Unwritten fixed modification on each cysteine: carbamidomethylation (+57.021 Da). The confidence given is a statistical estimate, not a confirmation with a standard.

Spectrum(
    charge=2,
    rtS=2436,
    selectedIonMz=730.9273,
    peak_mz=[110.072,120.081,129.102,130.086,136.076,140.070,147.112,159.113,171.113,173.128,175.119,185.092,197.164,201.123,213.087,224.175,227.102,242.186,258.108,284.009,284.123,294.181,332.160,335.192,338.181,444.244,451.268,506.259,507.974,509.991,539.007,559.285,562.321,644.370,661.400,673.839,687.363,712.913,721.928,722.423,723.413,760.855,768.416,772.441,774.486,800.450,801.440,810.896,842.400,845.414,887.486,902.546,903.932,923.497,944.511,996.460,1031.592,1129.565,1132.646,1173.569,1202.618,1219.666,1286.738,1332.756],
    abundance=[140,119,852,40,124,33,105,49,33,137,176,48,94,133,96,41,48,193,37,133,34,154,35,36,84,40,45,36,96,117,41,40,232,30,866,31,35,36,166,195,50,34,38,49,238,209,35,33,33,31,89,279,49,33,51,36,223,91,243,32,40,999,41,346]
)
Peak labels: 175.12 [y1], 338.18 [y2], 451.27 [y3], 661.40 [y5], 774.49 [y6], 902.55 [y7], 1031.59 [y8], 1132.65 [y9], 1219.67 [y10], 1332.76 [y11], 242.19 [b2], 687.36 [b6], 800.45 [b7], 1286.74 [b11], 644.37 [y5-17], 224.18 [b2-18], 721.93 [p-18^2+], 722.42 [p-17^2+], 173.13 [internal LS-28], 201.12 [internal LS], 258.11 [internal EQ], 136.08 [immonium Y]
ID: KLSTEQIPILYR (confidence 0.99)
Precursor error: +0.1 ppm
Cleavages seen: 10 of 11
Protein match: Glutamine--fructose-6-phosphate aminotransferase [isomerizing] 2 (GFPT2, O94808)
Residues: 213-224
Taxon: Homo sapiens
Order not shown by the fragments: P8-I9

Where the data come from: Biological source: Homo sapiens. Fragmentation: HCD.